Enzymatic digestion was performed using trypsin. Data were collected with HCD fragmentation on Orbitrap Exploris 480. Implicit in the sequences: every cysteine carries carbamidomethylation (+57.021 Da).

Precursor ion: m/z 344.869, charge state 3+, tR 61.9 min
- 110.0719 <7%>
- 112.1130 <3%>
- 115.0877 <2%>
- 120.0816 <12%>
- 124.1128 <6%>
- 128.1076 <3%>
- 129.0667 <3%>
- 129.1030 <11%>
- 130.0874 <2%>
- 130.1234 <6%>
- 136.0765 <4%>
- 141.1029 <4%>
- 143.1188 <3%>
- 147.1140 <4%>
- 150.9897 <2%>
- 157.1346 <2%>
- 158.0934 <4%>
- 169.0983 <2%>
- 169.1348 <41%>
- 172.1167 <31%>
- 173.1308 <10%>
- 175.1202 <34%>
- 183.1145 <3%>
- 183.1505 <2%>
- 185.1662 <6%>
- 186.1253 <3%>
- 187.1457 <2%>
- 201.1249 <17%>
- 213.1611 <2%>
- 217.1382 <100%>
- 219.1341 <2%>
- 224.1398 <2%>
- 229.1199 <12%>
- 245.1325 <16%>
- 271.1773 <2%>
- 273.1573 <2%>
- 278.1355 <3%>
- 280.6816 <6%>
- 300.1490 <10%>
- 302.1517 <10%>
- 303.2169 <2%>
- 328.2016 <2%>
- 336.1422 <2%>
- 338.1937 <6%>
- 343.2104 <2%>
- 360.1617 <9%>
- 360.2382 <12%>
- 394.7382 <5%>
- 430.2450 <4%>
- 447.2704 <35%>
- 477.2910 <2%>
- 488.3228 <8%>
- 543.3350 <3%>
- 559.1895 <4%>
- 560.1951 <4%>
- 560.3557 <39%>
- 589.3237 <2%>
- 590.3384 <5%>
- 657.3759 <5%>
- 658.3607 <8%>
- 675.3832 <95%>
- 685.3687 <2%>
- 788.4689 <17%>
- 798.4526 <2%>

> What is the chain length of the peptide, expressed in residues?
A total of 9 residues.

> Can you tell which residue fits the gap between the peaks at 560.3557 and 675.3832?
Between the peaks lies a gap of 115.0275, matching aspartate (D), for which the residue mass is 115.0269.

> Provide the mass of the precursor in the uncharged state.
1031.585 Da, obtained as 3 × (m/z − 1.00728).

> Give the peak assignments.
158.0934,y1-NH3
173.1308,int(LS-CO)
175.1202,y1
183.1145,int(LS-H2O)
186.1253,int(GK)
201.1249,int(LS)
217.1382,a2
224.1398,y4 2+
229.1199,int(ID)
245.1325,b2
273.1573,int(SGK)
280.6816,y5 2+
303.2169,y2
338.1937,y6 2+
343.2104,y3-NH3
360.1617,int(MID)
360.2382,y3
394.7382,y7 2+
430.2450,y4-NH3
447.2704,y4
560.3557,y5
657.3759,y6-H2O
658.3607,y6-NH3
675.3832,y6
788.4689,y7

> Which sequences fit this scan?
  IMIDLSGKR	99%